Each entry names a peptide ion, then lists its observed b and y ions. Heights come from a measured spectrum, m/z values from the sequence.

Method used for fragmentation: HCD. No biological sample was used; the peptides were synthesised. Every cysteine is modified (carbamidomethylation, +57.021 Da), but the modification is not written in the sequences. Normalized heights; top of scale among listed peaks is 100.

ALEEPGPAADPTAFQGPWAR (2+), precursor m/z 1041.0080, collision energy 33
175.1190 27 y1
185.1284 10 b2
314.1711 7 b3
529.2881 4 y4
586.3096 12 y5
742.8677 10 y14++
819.9048 30 y16++
861.4366 11 y7
932.4737 7 y8
1130.5741 100 y10
1245.6011 30 y11
1316.6382 14 y12
1367.6478 10 b14
1387.6753 6 y13
1484.7281 10 y14
1541.7495 7 y15
1638.8024 20 y16

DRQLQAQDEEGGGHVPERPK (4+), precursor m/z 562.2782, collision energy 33
147.1128 1 y1
200.6006 1 b3++
244.1656 33 y2
257.1426 3 b4++
272.1353 5 b2
307.1751 3 y8+++
313.6847 4 y5++
321.1719 12 b5++
356.6905 9 b6++
363.2189 1 y6++
400.1939 27 b3
400.2667 5 y3
420.7198 1 b7++
431.7483 3 y7++
460.2591 2 y8++
478.2332 2 b8++
488.7698 3 y9++
513.2780 40 b4
517.2805 25 y10++
529.3093 3 y4
581.8018 20 y11++
626.3621 100 y5
641.3365 48 b5
646.3231 14 y12++
703.8366 44 y13++
712.3737 24 b6
725.4304 16 y6
767.8658 7 y14++
803.3844 14 y15++
840.4323 9 b7
859.3981 1 b16++
862.4894 3 y7
919.5108 2 y8
955.4592 6 b8
976.5323 2 y9
1033.5537 7 y10
1084.5018 1 b9
1162.5963 2 y11
1291.6389 1 y12
1406.6659 1 y13

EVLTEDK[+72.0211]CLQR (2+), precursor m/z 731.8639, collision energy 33
175.1190 51 y1
229.1183 100 b2
303.1775 33 y2
342.2024 12 b3
416.2616 26 y3
443.2500 4 b4
444.2215 2 b7++
580.7788 4 b9++
687.3196 1 b6
1160.5504 10 b9

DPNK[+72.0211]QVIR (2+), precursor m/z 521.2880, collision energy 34
175.1190 75 y1
213.0870 18 b2
288.2030 49 y2
327.1299 9 b3
358.2267 6 y5++
387.2714 49 y3
415.2481 4 y6++
463.7745 58 y7++
515.3300 89 y4
527.2460 12 b4
655.3046 5 b5
715.4461 92 y5
754.3730 4 b6
829.4890 100 y6
867.4570 1 b7
926.5418 4 y7

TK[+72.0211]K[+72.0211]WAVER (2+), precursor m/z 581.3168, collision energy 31
175.1190 95 y1
302.1711 37 b2
304.1616 12 y2
380.2054 1 b5++
403.2299 8 y3
430.7349 1 y6++
474.2671 45 y4
502.2871 31 b3
530.7929 14 y7++
660.3464 81 y5
688.3665 6 b4
759.4036 2 b5
860.4625 100 y6
987.5146 1 b7
1060.5786 5 y7

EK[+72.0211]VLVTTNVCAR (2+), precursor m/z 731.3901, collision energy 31
175.1190 100 y1
246.1561 10 y2
330.1660 55 b2
422.2448 3 b7++
429.2344 41 b3
460.7346 27 y8++
479.2662 1 b8++
505.2551 2 y4
542.3184 11 b4
566.8108 4 y10++
619.2980 17 y5
641.3868 6 b5
720.3458 3 y6
742.4345 1 b6
843.4822 2 b7
957.5251 3 b8
1033.5459 7 y9
1132.6143 2 y10

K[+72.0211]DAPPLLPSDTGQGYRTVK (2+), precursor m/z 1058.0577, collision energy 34
147.1128 40 y1
246.1812 35 y2
387.1874 34 b3
484.2402 30 b4
581.2930 100 b5
666.3933 21 y5
694.3770 38 b6
1124.5695 25 y10
1264.6420 36 b12

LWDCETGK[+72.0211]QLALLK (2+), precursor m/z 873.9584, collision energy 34
147.1128 73 y1
260.1969 75 y2
300.1707 99 b2
373.2809 52 y3
415.1976 55 b3
444.3181 77 y4
557.4021 53 y5
685.4607 42 y6
862.3400 7 b7
885.5768 26 y7
942.5983 88 y8
1043.6459 100 y9
1062.4561 8 b8
1172.6885 42 y10

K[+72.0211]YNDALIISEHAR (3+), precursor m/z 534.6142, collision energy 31
175.1190 42 y1
192.1111 7 y3++
246.1561 15 y2
256.6324 2 y4++
297.1319 1 b4++
300.1484 20 y5++
332.6505 3 b5++
356.6905 15 y6++
364.1867 10 b2
383.2150 29 y3
389.1925 3 b6++
413.2325 11 y7++
445.7345 1 b7++
469.7745 1 y8++
478.2296 6 b3
505.2931 8 y9++
512.2576 24 y4
545.7926 1 b9++
562.8066 1 y10++
593.2566 14 b4
599.2896 88 y5
610.3139 1 b10++
619.8280 5 y11++
664.2937 22 b5
701.3597 3 y12++
712.3737 100 y6
714.3619 8 b12++
777.3777 19 b6
825.4577 34 y7
890.4618 8 b7
938.5418 10 y8
1009.5789 2 y9
1124.6058 1 y10

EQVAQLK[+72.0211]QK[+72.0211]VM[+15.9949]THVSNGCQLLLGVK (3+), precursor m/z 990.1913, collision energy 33
147.1128 27 y1
246.1812 16 y2
258.1085 100 b2
303.2027 42 y3
357.1768 27 b3
416.2867 42 y4
428.2140 20 b4
529.3708 16 y5
669.3566 10 b6
1287.7090 15 y12

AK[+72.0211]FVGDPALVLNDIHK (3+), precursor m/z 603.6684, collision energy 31
147.1128 79 y1
284.1717 89 y2
370.2085 21 y6++
394.2029 34 b7++
397.2558 18 y3
486.2635 58 b9++
518.2973 63 b4
560.3297 100 y10++
617.8431 4 y11++
626.3256 25 y5
649.3611 41 b12++
690.3457 67 b6
739.4097 88 y6
787.3985 15 b7
838.4781 86 y7
858.4356 30 b8
951.5622 50 y8
971.5197 10 b9
1022.5993 15 y9
1119.6521 60 y10
1291.7004 23 y12

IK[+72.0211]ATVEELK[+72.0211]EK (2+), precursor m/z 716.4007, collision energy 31
147.1128 7 y1
276.1554 7 y2
314.2074 85 b2
385.2445 33 b3
473.7582 1 y7++
476.2715 23 y3
486.2922 13 b4
585.3607 2 b5
589.3555 14 y4
659.8586 6 y10++
714.4033 2 b6
718.3981 13 y5
843.4458 5 b7
847.4407 26 y6
946.5092 23 y7
956.5299 2 b8
1047.5569 37 y8
1118.5940 100 y9
1318.7101 5 y10

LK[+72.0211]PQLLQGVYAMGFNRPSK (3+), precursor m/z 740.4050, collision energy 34
147.1128 12 y1
234.1448 2 y2
314.2074 70 b2
331.1976 12 y3
468.7396 6 y8++
475.7871 4 b8++
487.2987 6 y4
504.2582 3 y9++
539.3188 4 b4
585.7899 8 y10++
601.3416 13 y5
635.3240 12 y11++
652.4028 7 b5
663.8348 6 y12++
727.8641 7 y13++
748.4100 13 y6
765.4869 6 b6
784.4061 5 y14++
805.4315 70 y7
840.9481 15 y15++
904.9774 7 y16++
936.4720 61 y8
945.0087 12 b16++
950.5670 6 b8
953.5038 76 y17++
1007.5091 59 y9
1049.6354 3 b9
1170.5724 100 y10
1269.6409 19 y11
1326.6624 80 y12
1454.7209 61 y13
1567.8049 33 y14
1680.8890 19 y15

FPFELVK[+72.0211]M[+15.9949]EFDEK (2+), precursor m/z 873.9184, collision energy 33
147.1128 53 y1
245.1284 68 b2
276.1554 25 y2
392.1969 100 b3
521.2394 29 b4
667.2933 15 y5
814.3287 19 y6
1014.4448 27 y7
1113.5133 23 y8
1226.5973 23 y9
1355.6399 34 y10
1502.7084 62 y11